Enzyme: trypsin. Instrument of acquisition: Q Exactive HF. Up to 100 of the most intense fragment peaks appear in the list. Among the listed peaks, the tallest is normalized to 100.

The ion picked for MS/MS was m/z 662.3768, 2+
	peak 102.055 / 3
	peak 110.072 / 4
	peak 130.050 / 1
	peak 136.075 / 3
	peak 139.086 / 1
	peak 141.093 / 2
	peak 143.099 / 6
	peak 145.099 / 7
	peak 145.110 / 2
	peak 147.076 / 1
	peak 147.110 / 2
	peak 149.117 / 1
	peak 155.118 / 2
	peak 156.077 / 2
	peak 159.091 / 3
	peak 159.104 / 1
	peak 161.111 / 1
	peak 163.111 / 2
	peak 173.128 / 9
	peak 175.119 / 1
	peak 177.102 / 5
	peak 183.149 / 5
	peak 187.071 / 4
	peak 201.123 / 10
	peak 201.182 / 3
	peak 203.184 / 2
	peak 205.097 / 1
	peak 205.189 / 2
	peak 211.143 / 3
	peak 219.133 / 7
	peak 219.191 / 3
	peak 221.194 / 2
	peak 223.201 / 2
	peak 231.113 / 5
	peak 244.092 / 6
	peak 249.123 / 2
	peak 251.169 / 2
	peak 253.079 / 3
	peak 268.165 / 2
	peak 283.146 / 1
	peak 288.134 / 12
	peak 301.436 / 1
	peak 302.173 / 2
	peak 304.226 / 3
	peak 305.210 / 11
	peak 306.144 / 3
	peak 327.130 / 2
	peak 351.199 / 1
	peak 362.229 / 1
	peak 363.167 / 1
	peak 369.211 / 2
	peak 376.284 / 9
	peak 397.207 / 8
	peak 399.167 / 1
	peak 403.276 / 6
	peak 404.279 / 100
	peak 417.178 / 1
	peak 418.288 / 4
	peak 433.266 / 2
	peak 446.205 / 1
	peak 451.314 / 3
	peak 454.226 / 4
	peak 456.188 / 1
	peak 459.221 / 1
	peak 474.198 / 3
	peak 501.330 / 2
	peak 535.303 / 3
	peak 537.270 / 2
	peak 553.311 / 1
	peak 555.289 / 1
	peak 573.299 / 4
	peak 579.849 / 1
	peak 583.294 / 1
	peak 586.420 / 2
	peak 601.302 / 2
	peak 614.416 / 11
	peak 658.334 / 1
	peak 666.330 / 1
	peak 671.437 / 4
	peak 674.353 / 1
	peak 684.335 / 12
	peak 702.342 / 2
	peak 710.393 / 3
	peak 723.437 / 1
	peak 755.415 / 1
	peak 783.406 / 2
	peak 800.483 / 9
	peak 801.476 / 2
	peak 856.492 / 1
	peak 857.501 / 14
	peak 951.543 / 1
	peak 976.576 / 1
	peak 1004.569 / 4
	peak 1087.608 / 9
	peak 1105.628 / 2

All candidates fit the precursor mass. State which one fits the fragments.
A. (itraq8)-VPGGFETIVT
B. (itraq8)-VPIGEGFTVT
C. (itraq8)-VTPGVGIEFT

Best fit: B

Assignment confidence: secure, 99%
Fragment ions:
| m/z | ion |
|---|---|
| 102.055 | y1-H2O |
| 177.102 | internal-GF-CO |
| 183.149 | internal-PI-CO |
| 187.071 | internal-GE |
| 201.123 | y2-H2O |
| 205.097 | internal-GF |
| 211.143 | internal-PI |
| 219.133 | y2 |
| 231.113 | internal-FT-H2O |
| 244.092 | internal-GEG |
| 249.123 | internal-FT |
| 268.165 | internal-PIG |
| 288.134 | internal-GFT-H2O |
| 302.173 | y3-H2O |
| 305.210 | whole tag |
| 306.144 | internal-GFT |
| 376.284 | a1 |
| 397.207 | internal-PIGE |
| 404.279 | b1 |
| 454.226 | internal-PIGEG |
| 501.330 | b2 |
| 586.420 | a3 |
| 614.416 | b3 |
| 671.437 | b4 |
| 800.483 | b5 |
| 857.501 | b6 |
| 976.576 | a7 |
| 1004.569 | b7 |
| 1087.608 | b8-H2O |